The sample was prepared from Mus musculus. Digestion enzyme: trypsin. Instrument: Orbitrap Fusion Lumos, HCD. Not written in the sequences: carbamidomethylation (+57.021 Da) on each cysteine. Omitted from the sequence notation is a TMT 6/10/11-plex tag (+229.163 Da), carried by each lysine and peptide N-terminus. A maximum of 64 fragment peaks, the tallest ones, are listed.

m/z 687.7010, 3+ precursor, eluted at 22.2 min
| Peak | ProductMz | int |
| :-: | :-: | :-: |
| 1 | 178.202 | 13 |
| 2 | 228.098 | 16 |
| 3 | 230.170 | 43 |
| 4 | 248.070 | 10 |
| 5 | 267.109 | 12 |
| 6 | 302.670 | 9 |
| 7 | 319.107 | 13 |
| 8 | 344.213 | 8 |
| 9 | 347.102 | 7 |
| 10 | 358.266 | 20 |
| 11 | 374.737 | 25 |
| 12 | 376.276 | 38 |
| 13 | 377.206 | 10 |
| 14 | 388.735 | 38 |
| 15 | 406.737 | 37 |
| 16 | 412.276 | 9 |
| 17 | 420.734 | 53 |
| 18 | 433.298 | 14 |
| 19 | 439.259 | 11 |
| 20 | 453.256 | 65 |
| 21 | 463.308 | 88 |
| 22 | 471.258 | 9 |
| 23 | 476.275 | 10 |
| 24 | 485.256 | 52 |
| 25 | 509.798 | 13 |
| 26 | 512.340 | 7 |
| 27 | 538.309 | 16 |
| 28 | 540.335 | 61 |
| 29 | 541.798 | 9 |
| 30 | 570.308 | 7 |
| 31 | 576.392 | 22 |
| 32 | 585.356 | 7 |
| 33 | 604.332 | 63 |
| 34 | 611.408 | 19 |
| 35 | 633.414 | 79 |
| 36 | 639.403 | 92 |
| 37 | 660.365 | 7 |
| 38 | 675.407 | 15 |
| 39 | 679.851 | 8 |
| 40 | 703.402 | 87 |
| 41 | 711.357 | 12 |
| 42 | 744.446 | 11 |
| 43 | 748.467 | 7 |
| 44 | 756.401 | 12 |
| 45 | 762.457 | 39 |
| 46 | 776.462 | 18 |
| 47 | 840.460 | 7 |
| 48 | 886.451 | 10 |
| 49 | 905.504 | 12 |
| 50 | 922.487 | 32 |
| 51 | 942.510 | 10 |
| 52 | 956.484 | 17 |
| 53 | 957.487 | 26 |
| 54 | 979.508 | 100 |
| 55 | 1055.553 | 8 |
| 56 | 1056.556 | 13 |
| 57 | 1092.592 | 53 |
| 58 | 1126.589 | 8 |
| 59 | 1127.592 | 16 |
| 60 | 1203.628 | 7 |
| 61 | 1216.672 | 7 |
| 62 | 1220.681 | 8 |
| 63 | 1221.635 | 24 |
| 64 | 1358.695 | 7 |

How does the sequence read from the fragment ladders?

In neutral form, the 3+ precursor at m/z 687.7010 has a mass of 2060.081 Da.

Start at 19.018 (water plus a proton) and follow the y series from the C-terminus:
y1 376.276: +357.258 = K(+229.16)
y2 463.308: +87.032 = S
y3 576.392: +113.084 = L/I
y4 633.414: +57.022 = G
y5 762.457: +129.043 = E
y6 922.487: +160.030 = C(+57.02)
y7 979.508: +57.021 = G
y8 1092.592: +113.084 = L/I
y9 1221.635: +129.043 = E
y10 1358.695: +137.060 = H
Beyond the last y ion, up to the whole peptide (MH+): 702.39 = a stretch of undetermined residues

The b-ion series, read from the N-terminus, with a start of 1.007 (one proton):
b1 377.206: +376.199 = M(+15.99) with the terminal +229.16
b2 476.275: +99.069 = V
b3 604.332: +128.057 = Q
b4 703.402: +99.070 = V
b5 840.460: +137.058 = H

Record: peptide M[Oxidation]VQVHELGCEGISK, matched; mass 2060.080 Da, calculated. Note that the steps do not separate L from I.

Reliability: very strong
Explained peaks: 376.276 -> y1+; 463.308 -> y2+; 576.392 -> y3+; 633.414 -> y4+; 762.457 -> y5+; 922.487 -> y6+; 979.508 -> y7+; 1092.592 -> y8+; 1221.635 -> y9+; 1358.695 -> y10+; 679.851 -> y10++; 377.206 -> b1+; 476.275 -> b2+; 604.332 -> b3+; 703.402 -> b4+; 840.460 -> b5+; 420.734 -> b5++; 485.256 -> b6++; 541.798 -> b7++; 570.308 -> b8++; 358.266 -> y1-H2O+; 744.446 -> y5-H2O+; 1203.628 -> y9-H2O+; 412.276 -> b2-CH4SO+; 540.335 -> b3-CH4SO+; 639.403 -> b4-CH4SO+; 776.462 -> b5-CH4SO+; 905.504 -> b6-CH4SO+; 675.407 -> a4+; 267.109 -> internal HE; 347.102 -> internal GCE; 230.170 -> cleaved tag